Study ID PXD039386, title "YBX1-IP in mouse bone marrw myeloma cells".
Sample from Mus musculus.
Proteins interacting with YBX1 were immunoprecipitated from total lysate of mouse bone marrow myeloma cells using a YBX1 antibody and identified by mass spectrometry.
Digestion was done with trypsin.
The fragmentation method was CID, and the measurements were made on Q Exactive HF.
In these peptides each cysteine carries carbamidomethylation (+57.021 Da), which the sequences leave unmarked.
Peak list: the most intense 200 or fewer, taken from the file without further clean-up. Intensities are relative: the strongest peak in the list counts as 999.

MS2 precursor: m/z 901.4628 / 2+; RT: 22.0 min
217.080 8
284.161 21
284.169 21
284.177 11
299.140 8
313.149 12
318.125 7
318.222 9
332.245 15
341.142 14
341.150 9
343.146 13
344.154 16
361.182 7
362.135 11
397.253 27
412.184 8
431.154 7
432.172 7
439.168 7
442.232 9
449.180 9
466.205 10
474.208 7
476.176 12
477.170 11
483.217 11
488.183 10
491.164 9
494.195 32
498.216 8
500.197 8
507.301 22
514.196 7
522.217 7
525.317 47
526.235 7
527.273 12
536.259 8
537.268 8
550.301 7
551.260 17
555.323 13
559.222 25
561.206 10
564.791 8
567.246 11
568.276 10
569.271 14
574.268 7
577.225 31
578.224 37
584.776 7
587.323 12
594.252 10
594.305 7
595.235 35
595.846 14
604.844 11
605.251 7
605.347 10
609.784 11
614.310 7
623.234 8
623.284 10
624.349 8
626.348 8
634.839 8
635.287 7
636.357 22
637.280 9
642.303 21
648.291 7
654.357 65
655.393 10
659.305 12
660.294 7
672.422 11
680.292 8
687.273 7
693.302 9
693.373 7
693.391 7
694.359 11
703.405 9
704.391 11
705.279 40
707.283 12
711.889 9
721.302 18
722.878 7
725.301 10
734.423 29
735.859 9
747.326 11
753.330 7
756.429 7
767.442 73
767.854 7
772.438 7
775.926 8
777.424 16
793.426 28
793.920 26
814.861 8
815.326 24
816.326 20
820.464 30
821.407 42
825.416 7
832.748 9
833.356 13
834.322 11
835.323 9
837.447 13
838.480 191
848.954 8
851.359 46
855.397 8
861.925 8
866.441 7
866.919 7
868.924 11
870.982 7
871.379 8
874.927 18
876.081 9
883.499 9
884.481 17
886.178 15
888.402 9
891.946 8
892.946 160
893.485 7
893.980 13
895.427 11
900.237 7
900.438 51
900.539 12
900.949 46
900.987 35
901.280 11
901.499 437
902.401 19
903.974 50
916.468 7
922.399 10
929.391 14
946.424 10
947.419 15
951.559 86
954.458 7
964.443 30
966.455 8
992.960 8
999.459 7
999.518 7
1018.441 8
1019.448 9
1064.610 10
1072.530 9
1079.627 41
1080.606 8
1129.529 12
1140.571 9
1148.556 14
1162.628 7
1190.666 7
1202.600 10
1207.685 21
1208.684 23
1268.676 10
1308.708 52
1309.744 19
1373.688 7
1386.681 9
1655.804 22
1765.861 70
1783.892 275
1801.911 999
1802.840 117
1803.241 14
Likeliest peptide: ESYNTQQLALEQLHK (very strong, 99%)
Mods: none | Chemical formula: C78H124N22O27 | Calculated mass: 1800.9006 Da | Precursor mass error: +5.8 ppm | Explained intensity: 49% | Backbone bonds with an ion: 13 of 14
Explained peaks:
284.169 → y2
397.253 → y3
525.317 → y4
654.357 → y5
767.442 → y6
838.480 → y7
951.559 → y8
1079.627 → y9
1207.685 → y10
1308.708 → y11
711.889 → y12(2+)
793.426 → y13(2+)
217.080 → b2
494.195 → b4
595.235 → b5
851.359 → b7
964.443 → b8
1148.556 → b10
1655.804 → b14
507.301 → y4-18
636.357 → y5-18
820.464 → y7-18
1190.666 → y10-17
362.135 → b3-18
476.176 → b4-18
477.170 → b4-17
577.225 → b5-18
705.279 → b6-18
833.356 → b7-18
834.322 → b7-17
946.424 → b8-18
947.419 → b8-17
1018.441 → b9-17
567.246 → a5
892.946 → p-17(2+)
1801.911 → p
344.154 → int NTQ
442.232 → int ALEQ
793.920 → y13(2+) isotope
835.323 → b7-17 isotope
1019.448 → b9-17 isotope
1208.684 → y10 isotope